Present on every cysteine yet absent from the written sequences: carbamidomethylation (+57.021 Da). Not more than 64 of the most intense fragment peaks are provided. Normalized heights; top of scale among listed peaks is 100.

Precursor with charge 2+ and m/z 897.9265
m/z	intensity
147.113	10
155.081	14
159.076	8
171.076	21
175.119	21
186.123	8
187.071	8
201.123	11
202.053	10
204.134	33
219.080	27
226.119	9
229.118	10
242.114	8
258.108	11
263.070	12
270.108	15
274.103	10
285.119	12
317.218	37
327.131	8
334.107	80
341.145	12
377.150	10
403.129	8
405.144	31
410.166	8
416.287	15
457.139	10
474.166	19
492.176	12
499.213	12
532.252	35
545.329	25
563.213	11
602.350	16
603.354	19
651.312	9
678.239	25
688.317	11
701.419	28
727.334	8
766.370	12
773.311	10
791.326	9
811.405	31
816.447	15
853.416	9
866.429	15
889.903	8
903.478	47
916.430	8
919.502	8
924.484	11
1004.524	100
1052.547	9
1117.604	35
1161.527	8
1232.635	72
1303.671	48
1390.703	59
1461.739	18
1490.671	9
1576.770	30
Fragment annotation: 147.113 y1, 204.134 y2, 317.218 y3, 416.287 y4, 545.329 y5, 701.419 y7, 816.447 y8, 903.478 y9, 1004.524 y10, 1117.604 y11, 1232.635 y12, 1303.671 y13, 1390.703 y14, 1461.739 y15, 1576.770 y16, 219.080 b2, 334.107 b3, 405.144 b4, 492.176 b5, 563.213 b6, 678.239 b7, 791.326 b8, 186.123 y2-H2O, 155.081 b2-CH4SO, 270.108 b3-CH4SO, 341.145 b4-CH4SO, 474.166 b5-H2O, 499.213 b6-CH4SO, 773.311 b8-H2O, 377.150 a4, 159.076 internal AS, 187.071 internal N[Deamidated]A, 201.123 internal N[Deamidated]I-CO, 229.118 internal N[Deamidated]I, 263.070 internal M[Oxidation]N[Deamidated], 274.103 internal N[Deamidated]AS
Best candidate: AM[Oxidation]N[Deamidated]ASAN[Deamidated]ITSDGVEVLGK
Assignment confidence: 0.99
Chemical formula: C73H123N19O31S
Calculated monoisotopic mass: 1793.8353 Da
Share of listed intensity explained: 73%
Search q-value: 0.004
Protein match: Collagen alpha-1(XIV) chain (COL14A1, Q05707)
Position in protein: 1382-1399

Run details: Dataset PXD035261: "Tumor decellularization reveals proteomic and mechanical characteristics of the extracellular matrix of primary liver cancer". Derived from Homo sapiens. Proteins were subjected to digestion with trypsin. Fragment spectra were generated by HCD and measured on Orbitrap Fusion Lumos.